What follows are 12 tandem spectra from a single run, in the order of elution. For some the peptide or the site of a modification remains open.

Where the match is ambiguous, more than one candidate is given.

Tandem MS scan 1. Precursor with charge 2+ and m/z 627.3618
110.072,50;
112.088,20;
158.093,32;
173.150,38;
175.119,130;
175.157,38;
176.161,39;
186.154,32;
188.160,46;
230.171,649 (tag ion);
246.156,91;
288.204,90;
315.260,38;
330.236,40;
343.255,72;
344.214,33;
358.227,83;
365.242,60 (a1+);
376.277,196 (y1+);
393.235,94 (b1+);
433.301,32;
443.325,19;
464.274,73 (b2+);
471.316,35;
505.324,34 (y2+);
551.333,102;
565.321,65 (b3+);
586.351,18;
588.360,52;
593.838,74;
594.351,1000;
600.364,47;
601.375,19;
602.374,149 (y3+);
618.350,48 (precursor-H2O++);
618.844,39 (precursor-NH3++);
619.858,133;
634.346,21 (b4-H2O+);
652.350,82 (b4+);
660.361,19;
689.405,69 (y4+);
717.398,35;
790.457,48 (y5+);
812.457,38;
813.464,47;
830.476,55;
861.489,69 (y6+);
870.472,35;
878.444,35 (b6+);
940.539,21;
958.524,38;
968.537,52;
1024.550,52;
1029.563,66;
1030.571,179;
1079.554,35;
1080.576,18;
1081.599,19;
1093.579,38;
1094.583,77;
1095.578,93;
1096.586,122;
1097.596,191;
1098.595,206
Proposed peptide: [TMT6plex]-YATSPEK[TMT6plex], probability 99%

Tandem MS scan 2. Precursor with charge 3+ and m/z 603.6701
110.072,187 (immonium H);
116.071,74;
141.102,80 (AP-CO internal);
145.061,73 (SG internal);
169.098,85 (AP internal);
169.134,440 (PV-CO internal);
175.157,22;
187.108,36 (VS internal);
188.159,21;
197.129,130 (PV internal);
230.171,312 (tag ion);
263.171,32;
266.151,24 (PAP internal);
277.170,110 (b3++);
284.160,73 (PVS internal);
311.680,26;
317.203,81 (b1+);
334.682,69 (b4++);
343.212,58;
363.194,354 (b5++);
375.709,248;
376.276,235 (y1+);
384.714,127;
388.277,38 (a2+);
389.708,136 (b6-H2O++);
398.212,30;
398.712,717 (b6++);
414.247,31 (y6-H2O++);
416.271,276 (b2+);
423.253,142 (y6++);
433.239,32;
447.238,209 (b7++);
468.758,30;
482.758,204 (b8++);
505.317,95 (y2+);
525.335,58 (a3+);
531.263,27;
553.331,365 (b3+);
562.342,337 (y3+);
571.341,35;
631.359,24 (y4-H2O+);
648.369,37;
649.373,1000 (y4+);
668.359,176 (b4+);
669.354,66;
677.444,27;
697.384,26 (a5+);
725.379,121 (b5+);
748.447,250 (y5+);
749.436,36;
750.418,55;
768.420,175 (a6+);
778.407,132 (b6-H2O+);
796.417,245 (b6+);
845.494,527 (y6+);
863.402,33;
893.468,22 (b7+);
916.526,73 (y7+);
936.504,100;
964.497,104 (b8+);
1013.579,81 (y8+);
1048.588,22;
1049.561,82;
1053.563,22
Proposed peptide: [TMT6plex]-SVHN[Deamidated]GAPAPVSGEK[TMT6plex], probability 99%

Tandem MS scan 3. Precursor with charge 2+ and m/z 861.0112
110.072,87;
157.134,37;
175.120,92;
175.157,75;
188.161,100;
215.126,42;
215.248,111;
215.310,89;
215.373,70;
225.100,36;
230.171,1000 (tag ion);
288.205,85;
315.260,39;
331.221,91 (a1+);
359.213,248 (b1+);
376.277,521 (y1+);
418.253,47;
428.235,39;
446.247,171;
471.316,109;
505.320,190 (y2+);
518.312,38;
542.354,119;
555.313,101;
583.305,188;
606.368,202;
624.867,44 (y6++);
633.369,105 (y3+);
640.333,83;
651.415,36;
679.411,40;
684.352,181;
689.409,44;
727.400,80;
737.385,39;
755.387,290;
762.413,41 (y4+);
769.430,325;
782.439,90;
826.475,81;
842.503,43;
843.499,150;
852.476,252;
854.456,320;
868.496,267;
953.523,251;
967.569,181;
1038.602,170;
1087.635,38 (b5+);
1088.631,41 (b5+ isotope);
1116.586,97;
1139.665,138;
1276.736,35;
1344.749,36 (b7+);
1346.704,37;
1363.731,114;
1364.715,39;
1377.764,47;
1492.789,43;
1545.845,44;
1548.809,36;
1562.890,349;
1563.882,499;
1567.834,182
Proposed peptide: [TMT6plex]-ELEK[TMT6plex]EQEK[TMT6plex] with an M+1 precursor, probability 75% or [TMT6plex]-IEK[TMT6plex]EEQEK[TMT6plex] with an M+1 precursor, probability 10%

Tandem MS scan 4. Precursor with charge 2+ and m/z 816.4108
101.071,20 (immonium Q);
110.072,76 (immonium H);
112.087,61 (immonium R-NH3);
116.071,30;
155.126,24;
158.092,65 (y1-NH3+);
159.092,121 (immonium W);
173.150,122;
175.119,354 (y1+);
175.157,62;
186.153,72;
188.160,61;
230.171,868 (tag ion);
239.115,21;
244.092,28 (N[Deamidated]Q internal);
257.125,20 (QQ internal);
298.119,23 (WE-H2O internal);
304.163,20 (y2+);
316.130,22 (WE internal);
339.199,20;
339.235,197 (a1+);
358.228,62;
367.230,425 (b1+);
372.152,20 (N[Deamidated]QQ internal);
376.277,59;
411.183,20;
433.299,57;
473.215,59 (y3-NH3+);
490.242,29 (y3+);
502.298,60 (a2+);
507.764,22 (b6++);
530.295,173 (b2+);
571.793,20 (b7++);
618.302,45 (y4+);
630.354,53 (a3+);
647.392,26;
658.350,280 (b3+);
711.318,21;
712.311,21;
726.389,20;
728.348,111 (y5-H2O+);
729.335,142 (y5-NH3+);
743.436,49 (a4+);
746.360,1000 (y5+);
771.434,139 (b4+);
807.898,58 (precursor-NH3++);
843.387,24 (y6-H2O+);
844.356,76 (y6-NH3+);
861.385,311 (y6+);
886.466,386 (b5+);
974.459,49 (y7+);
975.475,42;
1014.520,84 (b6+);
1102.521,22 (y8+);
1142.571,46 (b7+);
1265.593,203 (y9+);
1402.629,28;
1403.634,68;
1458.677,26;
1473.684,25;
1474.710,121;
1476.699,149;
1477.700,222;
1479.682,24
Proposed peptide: [TMT6plex]-HYQIN[Deamidated]QQWER, probability 99%

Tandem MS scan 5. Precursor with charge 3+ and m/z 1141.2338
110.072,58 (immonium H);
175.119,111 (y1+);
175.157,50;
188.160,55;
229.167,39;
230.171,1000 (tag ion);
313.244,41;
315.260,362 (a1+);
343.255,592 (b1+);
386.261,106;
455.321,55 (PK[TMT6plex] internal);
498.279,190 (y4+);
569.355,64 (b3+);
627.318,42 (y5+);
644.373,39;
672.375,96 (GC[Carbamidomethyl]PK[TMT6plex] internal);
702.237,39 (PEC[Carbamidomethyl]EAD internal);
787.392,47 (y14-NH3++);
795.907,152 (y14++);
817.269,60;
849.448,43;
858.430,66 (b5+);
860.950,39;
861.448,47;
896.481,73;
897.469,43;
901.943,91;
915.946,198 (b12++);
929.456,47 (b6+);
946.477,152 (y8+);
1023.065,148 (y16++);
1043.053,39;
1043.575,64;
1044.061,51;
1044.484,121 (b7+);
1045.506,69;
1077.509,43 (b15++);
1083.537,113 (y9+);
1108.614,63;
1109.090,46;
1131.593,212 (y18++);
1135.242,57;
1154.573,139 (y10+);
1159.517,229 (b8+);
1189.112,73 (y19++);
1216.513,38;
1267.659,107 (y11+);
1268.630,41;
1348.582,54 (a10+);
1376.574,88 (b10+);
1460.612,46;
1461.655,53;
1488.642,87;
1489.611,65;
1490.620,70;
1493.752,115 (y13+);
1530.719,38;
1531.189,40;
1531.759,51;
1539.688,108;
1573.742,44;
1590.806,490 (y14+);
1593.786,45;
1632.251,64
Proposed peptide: [TMT6plex]-LPEC[Carbamidomethyl]EADDGC[Carbamidomethyl]PK[TMT6plex]PPEIAHGYVEHSVR with an M+1 precursor, probability 99%

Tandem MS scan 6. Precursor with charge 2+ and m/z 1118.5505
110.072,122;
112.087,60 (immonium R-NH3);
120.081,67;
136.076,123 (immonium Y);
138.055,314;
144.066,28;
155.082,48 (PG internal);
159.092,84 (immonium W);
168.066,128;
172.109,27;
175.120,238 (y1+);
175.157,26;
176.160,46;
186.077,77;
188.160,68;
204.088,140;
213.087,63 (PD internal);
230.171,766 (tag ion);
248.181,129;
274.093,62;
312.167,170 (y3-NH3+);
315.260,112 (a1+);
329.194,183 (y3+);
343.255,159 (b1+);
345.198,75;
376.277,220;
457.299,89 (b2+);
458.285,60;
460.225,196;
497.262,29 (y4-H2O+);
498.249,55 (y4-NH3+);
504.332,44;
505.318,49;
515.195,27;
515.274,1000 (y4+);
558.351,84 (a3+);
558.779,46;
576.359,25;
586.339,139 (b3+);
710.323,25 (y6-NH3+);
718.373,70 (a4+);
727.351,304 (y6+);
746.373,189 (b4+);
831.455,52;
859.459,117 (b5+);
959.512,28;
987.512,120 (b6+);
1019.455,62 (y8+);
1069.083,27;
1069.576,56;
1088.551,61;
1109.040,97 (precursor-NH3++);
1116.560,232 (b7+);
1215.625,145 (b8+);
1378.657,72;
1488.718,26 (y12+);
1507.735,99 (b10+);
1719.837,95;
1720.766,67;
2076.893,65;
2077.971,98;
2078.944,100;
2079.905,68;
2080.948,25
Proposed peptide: [TMT6plex]-LNEC[Carbamidomethyl]LQEVYEPDWPGR with an M+2 precursor, probability 99%

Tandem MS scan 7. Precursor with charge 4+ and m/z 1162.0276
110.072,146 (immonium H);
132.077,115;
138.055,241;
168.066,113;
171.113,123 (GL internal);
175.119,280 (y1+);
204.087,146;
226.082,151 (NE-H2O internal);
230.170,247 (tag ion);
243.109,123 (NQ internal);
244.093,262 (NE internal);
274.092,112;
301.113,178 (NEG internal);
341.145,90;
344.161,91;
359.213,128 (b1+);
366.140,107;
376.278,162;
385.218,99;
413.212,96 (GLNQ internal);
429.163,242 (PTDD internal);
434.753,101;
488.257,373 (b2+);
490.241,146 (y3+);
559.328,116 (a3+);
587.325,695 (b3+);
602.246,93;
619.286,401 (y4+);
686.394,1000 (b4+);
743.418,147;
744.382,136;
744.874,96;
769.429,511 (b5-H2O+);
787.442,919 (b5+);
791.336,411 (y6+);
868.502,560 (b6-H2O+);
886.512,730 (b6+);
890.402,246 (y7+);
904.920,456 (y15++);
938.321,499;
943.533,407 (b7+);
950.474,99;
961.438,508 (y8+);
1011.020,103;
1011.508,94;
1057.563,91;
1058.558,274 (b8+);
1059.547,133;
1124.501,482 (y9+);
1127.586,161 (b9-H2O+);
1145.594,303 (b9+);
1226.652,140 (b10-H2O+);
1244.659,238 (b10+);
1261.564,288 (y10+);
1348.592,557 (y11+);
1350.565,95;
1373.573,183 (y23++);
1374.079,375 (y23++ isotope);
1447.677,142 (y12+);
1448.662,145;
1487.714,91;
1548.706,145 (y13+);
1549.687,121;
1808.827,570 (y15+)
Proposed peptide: [TMT6plex]-EEVVTVGN[Deamidated]SVNEGLNQPTDDSC[Carbamidomethyl]FDPYTVSHYAVGDEWER, probability 98%

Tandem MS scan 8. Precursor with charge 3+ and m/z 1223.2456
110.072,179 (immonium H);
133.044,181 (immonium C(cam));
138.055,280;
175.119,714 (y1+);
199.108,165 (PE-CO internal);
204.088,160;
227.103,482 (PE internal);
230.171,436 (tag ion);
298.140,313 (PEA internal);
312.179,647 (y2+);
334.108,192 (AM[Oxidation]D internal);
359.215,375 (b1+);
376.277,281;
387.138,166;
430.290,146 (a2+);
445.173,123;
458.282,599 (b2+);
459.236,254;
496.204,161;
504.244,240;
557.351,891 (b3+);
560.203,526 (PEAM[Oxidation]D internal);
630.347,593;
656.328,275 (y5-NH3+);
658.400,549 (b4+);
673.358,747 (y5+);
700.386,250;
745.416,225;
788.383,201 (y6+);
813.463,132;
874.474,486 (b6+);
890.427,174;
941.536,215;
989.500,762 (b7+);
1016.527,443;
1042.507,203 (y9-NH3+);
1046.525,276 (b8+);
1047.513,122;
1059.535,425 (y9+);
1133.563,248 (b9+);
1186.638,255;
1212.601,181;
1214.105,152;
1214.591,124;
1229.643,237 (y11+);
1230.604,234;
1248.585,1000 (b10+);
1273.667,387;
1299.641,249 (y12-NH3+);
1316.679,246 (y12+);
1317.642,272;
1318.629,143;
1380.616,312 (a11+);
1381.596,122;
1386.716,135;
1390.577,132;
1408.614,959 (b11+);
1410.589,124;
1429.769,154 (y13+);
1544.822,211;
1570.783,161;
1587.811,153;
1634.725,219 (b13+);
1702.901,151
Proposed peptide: [TMT6plex]-EVVTSEDGSDC[Carbamidomethyl]PEAM[Oxidation]DLGTLSGIGTLDGFR[Deamidated]HR, probability 70% or [TMT6plex]-EVVTSEDGSDC[Carbamidomethyl]P[Oxidation]EAMDLGTLSGIGTLDGFR[Deamidated]HR, probability 20%

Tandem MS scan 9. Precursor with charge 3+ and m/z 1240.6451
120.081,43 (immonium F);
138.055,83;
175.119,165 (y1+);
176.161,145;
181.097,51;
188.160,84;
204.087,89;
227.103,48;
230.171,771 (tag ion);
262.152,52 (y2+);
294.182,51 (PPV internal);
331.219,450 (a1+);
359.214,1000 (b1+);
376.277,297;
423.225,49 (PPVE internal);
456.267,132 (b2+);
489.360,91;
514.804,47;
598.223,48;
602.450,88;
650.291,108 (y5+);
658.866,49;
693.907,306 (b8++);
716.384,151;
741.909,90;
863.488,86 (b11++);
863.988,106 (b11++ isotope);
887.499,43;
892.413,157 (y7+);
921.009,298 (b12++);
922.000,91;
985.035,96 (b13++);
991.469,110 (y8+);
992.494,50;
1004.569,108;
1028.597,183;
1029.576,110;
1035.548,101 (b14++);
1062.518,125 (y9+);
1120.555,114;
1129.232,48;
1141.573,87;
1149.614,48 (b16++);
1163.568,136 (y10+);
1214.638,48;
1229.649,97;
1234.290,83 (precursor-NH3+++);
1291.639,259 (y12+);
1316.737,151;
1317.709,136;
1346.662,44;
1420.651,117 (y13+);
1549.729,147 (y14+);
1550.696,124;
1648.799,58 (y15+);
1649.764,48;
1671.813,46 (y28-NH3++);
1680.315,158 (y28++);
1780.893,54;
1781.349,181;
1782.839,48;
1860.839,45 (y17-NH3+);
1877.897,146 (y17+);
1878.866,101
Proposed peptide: [TMT6plex]-EPPVEFTK[TMT6plex]PLEDQTVEEGATAVLEC[Carbamidomethyl]EVSR with an M+2 precursor, probability 99%

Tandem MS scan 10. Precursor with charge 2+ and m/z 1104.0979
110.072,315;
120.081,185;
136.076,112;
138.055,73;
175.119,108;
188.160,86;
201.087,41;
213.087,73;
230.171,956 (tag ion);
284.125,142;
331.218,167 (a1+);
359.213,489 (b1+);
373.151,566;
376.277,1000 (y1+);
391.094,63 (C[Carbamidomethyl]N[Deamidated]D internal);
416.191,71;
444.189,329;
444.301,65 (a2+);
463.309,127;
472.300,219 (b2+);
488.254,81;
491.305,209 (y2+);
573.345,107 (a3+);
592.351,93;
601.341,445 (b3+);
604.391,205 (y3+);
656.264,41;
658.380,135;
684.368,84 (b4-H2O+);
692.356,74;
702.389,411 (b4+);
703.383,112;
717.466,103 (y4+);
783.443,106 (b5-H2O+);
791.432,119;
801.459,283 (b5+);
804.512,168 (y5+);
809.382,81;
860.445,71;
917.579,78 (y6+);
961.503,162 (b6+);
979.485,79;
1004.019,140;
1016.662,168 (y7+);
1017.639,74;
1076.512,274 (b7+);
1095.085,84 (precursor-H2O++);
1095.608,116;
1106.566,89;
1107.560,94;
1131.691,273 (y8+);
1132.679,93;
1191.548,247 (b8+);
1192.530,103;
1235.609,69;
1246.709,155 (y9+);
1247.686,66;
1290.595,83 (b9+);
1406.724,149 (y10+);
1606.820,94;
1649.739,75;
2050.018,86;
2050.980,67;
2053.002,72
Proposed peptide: [TMT6plex]-ELETVC[Carbamidomethyl]N[Deamidated]DVLSLLDK[TMT6plex], probability 99%

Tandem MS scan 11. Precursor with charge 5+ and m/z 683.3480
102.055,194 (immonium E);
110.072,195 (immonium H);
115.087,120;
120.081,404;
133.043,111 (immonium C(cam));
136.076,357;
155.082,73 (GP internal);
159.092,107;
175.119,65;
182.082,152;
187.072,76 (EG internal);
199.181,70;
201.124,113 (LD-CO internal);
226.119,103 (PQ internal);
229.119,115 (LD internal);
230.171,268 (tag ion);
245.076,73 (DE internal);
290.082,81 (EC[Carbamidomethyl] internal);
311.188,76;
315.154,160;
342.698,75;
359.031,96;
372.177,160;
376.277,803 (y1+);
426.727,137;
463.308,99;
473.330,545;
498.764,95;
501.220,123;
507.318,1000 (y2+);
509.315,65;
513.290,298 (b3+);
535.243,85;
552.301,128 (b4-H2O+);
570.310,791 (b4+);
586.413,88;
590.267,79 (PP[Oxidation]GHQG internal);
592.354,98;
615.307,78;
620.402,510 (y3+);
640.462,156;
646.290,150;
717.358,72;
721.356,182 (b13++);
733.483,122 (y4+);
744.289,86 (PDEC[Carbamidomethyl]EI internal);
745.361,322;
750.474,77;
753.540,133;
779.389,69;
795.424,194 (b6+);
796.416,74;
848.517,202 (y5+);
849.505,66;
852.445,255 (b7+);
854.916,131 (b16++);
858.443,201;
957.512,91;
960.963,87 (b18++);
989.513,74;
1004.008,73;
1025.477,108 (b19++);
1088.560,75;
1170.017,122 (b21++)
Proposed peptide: [TMT6plex]-GPEGPQGPP[Oxidation]GHQGPP[Oxidation]GPDEC[Carbamidomethyl]EILDIIMK[TMT6plex], probability 65%

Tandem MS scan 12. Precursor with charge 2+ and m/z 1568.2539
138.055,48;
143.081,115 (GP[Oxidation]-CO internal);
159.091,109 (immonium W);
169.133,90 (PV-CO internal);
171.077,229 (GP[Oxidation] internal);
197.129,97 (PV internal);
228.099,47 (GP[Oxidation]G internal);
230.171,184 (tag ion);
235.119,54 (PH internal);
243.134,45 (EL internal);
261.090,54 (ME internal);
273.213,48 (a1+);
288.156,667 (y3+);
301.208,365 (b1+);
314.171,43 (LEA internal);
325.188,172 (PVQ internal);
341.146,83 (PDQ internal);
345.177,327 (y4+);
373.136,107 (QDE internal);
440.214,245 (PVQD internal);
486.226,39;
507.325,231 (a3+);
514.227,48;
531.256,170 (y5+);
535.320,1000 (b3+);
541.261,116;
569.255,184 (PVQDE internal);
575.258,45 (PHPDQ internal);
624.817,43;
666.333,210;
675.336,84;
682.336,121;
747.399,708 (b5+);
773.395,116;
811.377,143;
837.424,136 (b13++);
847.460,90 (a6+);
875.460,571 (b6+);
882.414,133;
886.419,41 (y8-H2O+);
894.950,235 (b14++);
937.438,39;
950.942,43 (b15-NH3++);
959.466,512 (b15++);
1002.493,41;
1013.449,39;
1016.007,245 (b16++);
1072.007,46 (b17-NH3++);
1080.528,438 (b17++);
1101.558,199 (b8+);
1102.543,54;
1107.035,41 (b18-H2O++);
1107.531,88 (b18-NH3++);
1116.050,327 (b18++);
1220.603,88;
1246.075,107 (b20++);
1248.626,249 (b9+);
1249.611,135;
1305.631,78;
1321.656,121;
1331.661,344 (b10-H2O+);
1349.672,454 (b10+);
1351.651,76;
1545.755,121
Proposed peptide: [TMT6plex]-APHPDQPEFTPVQDELEAMELWGP[Oxidation]GV with an M+1 precursor, probability 99%

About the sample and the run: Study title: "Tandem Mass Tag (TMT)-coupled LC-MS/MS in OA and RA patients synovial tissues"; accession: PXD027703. Sample from Homo sapiens. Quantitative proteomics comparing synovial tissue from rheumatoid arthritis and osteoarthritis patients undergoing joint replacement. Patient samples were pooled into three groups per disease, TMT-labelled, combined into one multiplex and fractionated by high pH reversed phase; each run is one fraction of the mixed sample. Conditions of this sample: run type: fraction series; material: synovial tissue; mixed groups: rheumatoid arthritis pools and osteoarthritis pools; extract: high pH reversed-phase peptide fraction. Peptides were generated by digestion with trypsin. The instrument was Q Exactive, and the fragmentation method was HCD.